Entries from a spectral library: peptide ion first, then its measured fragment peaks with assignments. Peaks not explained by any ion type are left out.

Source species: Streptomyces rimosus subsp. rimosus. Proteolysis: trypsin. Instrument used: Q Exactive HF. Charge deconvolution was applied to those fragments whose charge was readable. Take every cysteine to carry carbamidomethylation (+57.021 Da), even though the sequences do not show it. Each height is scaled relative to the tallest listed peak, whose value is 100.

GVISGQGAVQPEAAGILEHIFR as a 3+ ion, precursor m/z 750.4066
157.0977 5 b2+
171.1133 2 internal AV
173.1289 2 internal IS-CO
175.1195 4 y1+
183.1136 2 internal IS-H2O
186.0879 3 internal GQ
199.1082 2 internal PE-CO
200.1399 2 internal VQ-CO
201.1239 7 internal IS
227.1030 4 internal PE
228.1349 10 internal VQ
257.1243 2 internal QGA
270.1814 6 b3+
273.1192 3 internal SGQ
298.1400 5 internal PEA
322.1877 4 y2+
357.2145 3 b4+
435.2727 2 y3+
572.3325 9 y4+
653.3287 2 b8-NH3+
701.3746 8 y5+
814.4601 13 y6+
927.5486 3 y7+
984.5651 21 y8+
1055.6035 15 y9+
1126.6407 15 y10+
1255.6792 5 y11+
1334.7218 2 y12-H2O+
1352.7358 100 y12+
1462.7769 23 y13-H2O+
1480.7926 12 y13+
1579.8636 6 y14+
1707.9271 3 y16+
1980.0338 2 y19+
Estimated confidence: 99%

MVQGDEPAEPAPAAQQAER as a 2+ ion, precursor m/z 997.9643
169.0968 2 internal PA
175.1195 5 y1+
186.0872 1 internal QG
203.1219 7 a2+
228.1341 2 internal VQ
231.1163 4 b2+
298.1403 9 internal EPA
301.1149 7 internal QGD
359.1750 5 b3+
430.1570 5 internal QGDE
466.2316 2 internal PAEPA
503.2582 2 y4+
514.2035 2 b5-NH3+
531.2257 3 b5+
631.3170 2 y5+
642.2534 2 b6-H2O+
660.2690 5 b6+
702.3533 3 y6+
828.3612 2 b8+
853.4169 1 y8-NH3+
870.4455 25 y8+
873.9062 1 y17-H2O++
941.4842 2 y9+
957.3958 3 b9+
1021.5050 2 y10-NH3+
1038.5341 100 y10+
1149.5685 2 y11-H2O+
1167.5793 11 y11+
1238.6045 4 y12+
1335.6674 77 y13+
1446.7104 2 y14-H2O+
1464.7039 8 y14+
1579.7302 3 y15+
1636.7462 5 y16+
Estimated confidence: 99%

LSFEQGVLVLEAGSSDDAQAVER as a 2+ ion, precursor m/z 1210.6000
175.1195 11 y1+
258.1085 3 internal EQ
270.1818 3 internal GVL
277.1191 5 internal FE
285.1566 4 internal QGV
304.1624 6 y2+
330.1824 5 b3-H2O+
364.1510 3 internal SFE
398.2409 3 internal QGVL
403.2310 5 y3+
405.1768 4 internal FEQ
474.2677 7 y4+
477.2362 4 b4+
602.3281 3 y5+
605.2947 5 b5+
662.3161 5 b6+
673.3631 28 y6+
733.3856 6 a7+
743.3704 11 b7-H2O+
761.3847 15 b7+
788.3911 17 y7+
856.4575 6 b8-H2O+
874.4708 11 b8+
903.4163 5 y8+
955.5269 5 b9-H2O+
973.5398 5 b9+
990.4501 10 y9+
1077.4830 13 y10+
1134.5052 51 y11+
1205.5428 52 y12+
1316.5710 10 y13-H2O+
1334.5847 53 y13+
1447.6687 100 y14+
1528.7343 5 y15-H2O+
1546.7389 58 y15+
1659.8209 68 y16+
1758.8832 9 y17+
1815.9127 28 y18+
1943.9727 4 y19+
Estimated confidence: 99%

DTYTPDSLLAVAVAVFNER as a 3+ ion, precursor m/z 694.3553
143.1182 21 internal AV-CO
171.1134 21 internal AV
175.1196 47 y1+
189.0874 20 a2+
199.0713 10 b2-H2O+
201.1234 13 internal SL
217.0819 13 b2+
237.1243 12 internal TY-CO
242.1506 16 internal AVA
265.1189 15 internal TY
282.1105 9 internal PDS-H2O
300.1197 17 internal PDS
362.1343 29 b3-H2O+
401.1788 9 y3-NH3+
413.2041 7 internal PDSL
418.2058 12 y3+
481.1951 17 b4+
565.2756 55 y4+
597.3256 20 internal PDSLLA
664.3439 62 y5+
735.3805 100 y6+
834.4500 75 y7+
875.3793 8 b8-H2O+
905.4877 85 y8+
1004.5581 39 y9+
1059.5132 13 b10-H2O+
1075.5907 36 y10+
1188.6816 8 y11+
Estimated confidence: 99%